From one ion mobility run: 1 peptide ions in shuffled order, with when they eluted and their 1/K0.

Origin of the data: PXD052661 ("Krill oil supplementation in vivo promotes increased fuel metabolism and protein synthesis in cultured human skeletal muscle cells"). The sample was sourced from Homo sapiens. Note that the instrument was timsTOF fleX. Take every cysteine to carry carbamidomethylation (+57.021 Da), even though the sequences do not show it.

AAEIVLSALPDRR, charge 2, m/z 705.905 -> 1/K0 0.936, RT 26.2 min